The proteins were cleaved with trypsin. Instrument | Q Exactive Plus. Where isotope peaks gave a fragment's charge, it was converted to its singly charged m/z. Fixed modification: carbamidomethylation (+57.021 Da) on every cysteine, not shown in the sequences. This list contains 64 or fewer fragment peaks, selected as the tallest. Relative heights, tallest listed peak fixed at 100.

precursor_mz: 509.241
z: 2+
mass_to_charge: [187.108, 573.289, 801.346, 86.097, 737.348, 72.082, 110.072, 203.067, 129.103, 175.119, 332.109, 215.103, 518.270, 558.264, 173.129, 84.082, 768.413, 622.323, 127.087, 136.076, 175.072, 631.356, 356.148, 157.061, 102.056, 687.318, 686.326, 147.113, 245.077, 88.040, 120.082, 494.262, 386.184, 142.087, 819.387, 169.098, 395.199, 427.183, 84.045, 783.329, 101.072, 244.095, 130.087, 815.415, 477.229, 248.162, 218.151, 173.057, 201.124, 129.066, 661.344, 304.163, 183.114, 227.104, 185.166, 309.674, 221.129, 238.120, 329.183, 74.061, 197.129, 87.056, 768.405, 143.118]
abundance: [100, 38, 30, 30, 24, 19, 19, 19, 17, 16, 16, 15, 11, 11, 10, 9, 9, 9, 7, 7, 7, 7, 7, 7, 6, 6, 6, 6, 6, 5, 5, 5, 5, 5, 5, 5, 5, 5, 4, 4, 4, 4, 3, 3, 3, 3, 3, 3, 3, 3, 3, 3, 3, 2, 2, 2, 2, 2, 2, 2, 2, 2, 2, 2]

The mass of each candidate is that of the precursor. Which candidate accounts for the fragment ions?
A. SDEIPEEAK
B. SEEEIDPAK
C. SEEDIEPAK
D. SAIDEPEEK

A (SDEIPEEAK). Count the b and y ions that match: 6 for A, 2 for B, 2 for C and 1 for D.

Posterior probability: 0.99
Ion assignments: 147.113 (y1+), 218.151 (y2+), 573.289 (y5+), 815.415 (y7+), 203.067 (b2+), 332.109 (b3+), 129.103 (y1-H2O+), 130.087 (y1-NH3+), 201.124 (y2-NH3+), 329.183 (y3-H2O+), 427.183 (b4-H2O+), 175.072 (a2+), 356.148 (int(PEE)), 84.045 (imm. E-H2O), 84.082 (imm. K-NH3), 86.097 (imm. L/I), 88.040 (imm. D), 102.056 (imm. E)